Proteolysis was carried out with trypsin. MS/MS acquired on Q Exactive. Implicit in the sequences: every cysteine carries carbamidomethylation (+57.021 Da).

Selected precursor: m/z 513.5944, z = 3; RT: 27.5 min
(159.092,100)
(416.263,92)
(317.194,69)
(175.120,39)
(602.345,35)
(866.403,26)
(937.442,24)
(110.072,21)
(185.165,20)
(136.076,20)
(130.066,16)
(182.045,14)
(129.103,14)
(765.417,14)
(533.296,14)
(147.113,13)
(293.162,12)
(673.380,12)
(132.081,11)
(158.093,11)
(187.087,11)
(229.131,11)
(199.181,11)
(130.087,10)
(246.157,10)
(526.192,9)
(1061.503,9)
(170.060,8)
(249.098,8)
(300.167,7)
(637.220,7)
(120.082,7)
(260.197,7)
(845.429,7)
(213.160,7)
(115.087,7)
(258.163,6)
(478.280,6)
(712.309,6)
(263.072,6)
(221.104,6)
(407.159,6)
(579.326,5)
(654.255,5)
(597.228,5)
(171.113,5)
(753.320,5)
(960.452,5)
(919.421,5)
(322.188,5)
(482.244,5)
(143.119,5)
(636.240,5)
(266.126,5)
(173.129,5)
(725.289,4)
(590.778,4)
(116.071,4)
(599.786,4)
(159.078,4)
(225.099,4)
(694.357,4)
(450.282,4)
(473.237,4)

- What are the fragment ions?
  y1 +R at 175.120; y2 +A at 246.157; y3 +A at 317.194; y4 +V at 416.263; y5 +W at 602.345; y6 +A at 673.380; y8 +GD at 845.429; y9 +N[Deamidated] at 960.452; y10 +T at 1061.503; y11^2 +H at 599.786; b2 +IV at 213.160; b4 +QH at 478.280; b5 +T at 579.326; b6 +N[Deamidated] at 694.357; b8 +GD at 866.403; b9 +A at 937.442; y1-NH3 at 158.093; y2-NH3 at 229.131; y3-NH3 at 300.167; y5-NH3^2 at 293.162; y11-H2O^2 at 590.778; a2 at 185.165; a4 at 450.282; int. VA-CO at 143.119; int. VA at 171.113; int. QH at 266.126; H immonium at 110.072; W immonium at 159.092

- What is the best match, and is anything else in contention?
  IVQHTN[Deamidated]GDAWVAAR
Confidence: 99%